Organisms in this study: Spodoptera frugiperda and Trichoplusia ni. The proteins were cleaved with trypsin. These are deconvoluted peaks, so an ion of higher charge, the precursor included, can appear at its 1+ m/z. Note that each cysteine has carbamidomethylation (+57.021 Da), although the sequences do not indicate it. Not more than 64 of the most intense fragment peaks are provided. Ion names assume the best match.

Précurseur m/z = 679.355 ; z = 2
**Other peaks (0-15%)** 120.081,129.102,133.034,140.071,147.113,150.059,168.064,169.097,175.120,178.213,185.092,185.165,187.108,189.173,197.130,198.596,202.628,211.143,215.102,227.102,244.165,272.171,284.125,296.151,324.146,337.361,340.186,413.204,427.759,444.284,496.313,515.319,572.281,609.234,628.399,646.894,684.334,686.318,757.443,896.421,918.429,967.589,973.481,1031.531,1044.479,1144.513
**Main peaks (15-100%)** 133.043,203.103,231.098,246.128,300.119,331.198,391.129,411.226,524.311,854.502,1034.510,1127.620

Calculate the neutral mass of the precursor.
Subtract 1.00728 from the m/z and multiply the result by 2: 1356.695 Da.

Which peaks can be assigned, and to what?
129.102 = y1-18 | 133.043 = Imm-C(cam) | 147.113 = y1 | 185.092 = internal PS | 203.103 = a2 | 211.143 = internal IP | 227.102 = internal PE | 231.098 = b2 | 331.198 = y3 | 340.186 = internal IPE | 391.129 = b3 | 411.226 = internal PEIA | 427.759 = y8(2+) | 444.284 = y4 | 515.319 = y5 | 524.311 = internal PEIAL | 628.399 = y6 | 757.443 = y7 | 854.502 = y8 | 896.421 = b8-18 | 967.589 = y9 | 1127.620 = y10

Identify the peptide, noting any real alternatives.
TECIPEIALPSK
Conf.: 0.99

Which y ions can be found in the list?
y1, y3, y4, y5, y6, y7, y8, y9 and y10.

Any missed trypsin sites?
No site was missed.

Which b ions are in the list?
b2 and b3.

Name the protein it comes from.
SFRICE_001295 (SFRICE_001295, A0A2H1V996, Spodoptera frugiperda), residues 28 to 39; the same sequence is also encoded elsewhere (other genes: 2).